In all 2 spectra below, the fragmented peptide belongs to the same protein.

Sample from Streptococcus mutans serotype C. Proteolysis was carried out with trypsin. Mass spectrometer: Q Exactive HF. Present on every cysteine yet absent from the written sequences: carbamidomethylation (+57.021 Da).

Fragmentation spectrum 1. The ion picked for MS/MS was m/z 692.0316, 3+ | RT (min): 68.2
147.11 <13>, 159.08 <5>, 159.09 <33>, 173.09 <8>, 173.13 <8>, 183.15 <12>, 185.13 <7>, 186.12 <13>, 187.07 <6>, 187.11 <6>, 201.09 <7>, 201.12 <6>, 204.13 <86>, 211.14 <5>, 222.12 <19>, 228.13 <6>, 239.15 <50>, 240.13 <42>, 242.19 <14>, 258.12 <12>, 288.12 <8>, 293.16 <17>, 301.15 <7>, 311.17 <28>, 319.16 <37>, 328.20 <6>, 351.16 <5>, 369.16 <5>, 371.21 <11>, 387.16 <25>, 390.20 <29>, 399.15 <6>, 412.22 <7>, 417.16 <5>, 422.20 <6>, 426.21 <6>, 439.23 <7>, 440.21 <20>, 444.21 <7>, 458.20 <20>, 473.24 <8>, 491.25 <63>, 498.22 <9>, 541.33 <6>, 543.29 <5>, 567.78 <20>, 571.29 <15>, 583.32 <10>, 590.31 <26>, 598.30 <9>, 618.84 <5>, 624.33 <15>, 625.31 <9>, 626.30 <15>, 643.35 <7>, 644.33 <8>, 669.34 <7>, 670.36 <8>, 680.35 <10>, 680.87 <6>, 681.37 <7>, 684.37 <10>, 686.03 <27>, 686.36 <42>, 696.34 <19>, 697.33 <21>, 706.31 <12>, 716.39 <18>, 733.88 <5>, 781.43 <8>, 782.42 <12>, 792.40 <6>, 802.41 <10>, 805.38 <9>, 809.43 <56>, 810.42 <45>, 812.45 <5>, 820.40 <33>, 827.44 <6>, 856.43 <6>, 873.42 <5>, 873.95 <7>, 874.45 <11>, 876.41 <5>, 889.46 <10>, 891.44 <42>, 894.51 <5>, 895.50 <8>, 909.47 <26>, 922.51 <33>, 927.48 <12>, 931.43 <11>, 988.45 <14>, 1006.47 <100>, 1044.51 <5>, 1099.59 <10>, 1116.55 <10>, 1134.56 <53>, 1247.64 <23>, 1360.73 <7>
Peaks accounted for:
y1+: 147.11
internal DA-CO: 159.08
immonium W: 159.09
internal TA: 173.09
internal TV-CO: 173.13
internal AL: 185.13
y2-H2O+: 186.12
internal DA: 187.07
y2-NH3+: 187.11
internal AE: 201.09
internal TV: 201.12
y2+: 204.13
b2-H2O+: 239.15
b2-NH3+: 240.13
internal LK: 242.19
internal WA: 258.12
internal TAD: 288.12
y3-H2O+: 301.15
b3-NH3+: 311.17
y3+: 319.16
b3+: 328.20
internal AEW-H2O: 369.16
internal WAL: 371.21
internal AEW: 387.16
y4+: 390.20
internal DAET: 417.16
b4-H2O+: 439.23
b4-NH3+: 440.21
internal KDAE: 444.21
internal AEWA: 458.20
y5-H2O+: 473.24
y5+: 491.25
y11++: 567.78
b10-H2O++: 583.32
y6+: 590.31
b11-H2O++: 618.84
y12++: 624.33
b5-H2O+: 625.31
b5-NH3+: 626.30
y13++: 680.87
y13++ M+1: 681.37
p-H2O+++: 686.03
p-NH3+++: 686.36
b6-H2O+: 696.34
b6-NH3+: 697.33
y14++: 716.39
b13-H2O++: 733.88
y15++: 809.43
y8+: 820.40
b7+: 827.44
y9-H2O+: 873.42
y16++: 873.95
y16++ M+1: 874.45
y9+: 891.44
y17++: 909.47
b8-H2O+: 922.51
y10-H2O+: 988.45
y10+: 1006.47
y11-H2O+: 1116.55
y11+: 1134.56
y12+: 1247.64
y13+: 1360.73
First choice: QKAEWALLKDAETVTADGK (prob. 0.99)

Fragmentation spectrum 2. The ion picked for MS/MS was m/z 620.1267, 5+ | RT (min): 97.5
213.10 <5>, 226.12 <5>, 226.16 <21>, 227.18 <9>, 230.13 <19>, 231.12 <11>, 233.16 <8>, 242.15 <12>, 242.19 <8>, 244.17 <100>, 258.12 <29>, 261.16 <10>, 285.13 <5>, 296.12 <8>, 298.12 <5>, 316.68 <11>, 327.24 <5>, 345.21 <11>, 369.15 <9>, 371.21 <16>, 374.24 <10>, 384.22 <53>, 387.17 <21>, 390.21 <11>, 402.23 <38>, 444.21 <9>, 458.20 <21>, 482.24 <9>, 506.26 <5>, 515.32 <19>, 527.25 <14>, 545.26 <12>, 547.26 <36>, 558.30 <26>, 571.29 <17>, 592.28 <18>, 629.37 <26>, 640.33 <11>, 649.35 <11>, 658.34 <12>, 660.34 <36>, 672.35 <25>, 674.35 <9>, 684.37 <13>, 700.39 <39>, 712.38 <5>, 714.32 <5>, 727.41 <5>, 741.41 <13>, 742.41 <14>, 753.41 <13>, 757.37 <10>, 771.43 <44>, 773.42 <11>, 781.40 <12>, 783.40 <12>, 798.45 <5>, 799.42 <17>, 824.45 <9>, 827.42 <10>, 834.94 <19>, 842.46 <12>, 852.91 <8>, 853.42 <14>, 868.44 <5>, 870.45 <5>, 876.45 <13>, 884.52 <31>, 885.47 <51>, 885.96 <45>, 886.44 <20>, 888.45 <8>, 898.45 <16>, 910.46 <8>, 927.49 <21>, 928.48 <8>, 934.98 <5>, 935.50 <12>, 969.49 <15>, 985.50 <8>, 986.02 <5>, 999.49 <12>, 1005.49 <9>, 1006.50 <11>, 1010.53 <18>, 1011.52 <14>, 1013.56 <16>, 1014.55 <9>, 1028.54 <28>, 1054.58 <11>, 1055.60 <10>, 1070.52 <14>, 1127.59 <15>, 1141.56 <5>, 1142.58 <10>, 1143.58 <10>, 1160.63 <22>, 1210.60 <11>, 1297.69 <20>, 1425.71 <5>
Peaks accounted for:
y2-H2O+: 226.16
internal LL: 227.18
internal WA-CO: 230.13
internal LK: 242.19
y2+: 244.17
internal WA: 258.12
internal HF: 285.13
y3+: 345.21
b3-H2O+: 369.15
internal WAL: 371.21
y4-H2O+: 384.22
b3+: 387.17
y4+: 402.23
internal KDAE: 444.21
b4+: 458.20
y5+: 515.32
b5+: 571.29
y6+: 629.37
y12-H2O++: 640.33
y12++: 649.35
b6+: 684.37
y7+: 700.39
y8-H2O+: 753.41
y8+: 771.43
y15++: 799.42
b16-H2O++: 827.42
y16++: 834.94
y17-H2O++: 876.45
y9+: 884.52
y17++: 885.47
b8-NH3+: 910.46
b8+: 927.49
y18++: 934.98
y10+: 1013.56
b10+: 1127.59
y11+: 1160.63
b11-H2O+: 1210.60
y12+: 1297.69
First choice: AEWALLKDAETVTADGKHFELAANIGTPK (prob. 0.99)
Probable co-eluting peptide: FRQDILDEIDKVHFYPAWGK, 4+, precursor 620.07. Ions: y3+ 390.21, b4+ 547.26, y5+ 558.30, b5+ 660.34, y7+ 868.44, y8+ 1005.49

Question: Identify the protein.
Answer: Phosphoenolpyruvate-protein phosphotransferase (ptsI, P45595).

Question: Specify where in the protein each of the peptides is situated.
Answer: QKAEWALLKDAETVTADGK (251-269), AEWALLKDAETVTADGKHFELAANIGTPK (253-281).

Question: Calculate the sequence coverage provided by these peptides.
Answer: covered=31; length=577 residues; coverage=5%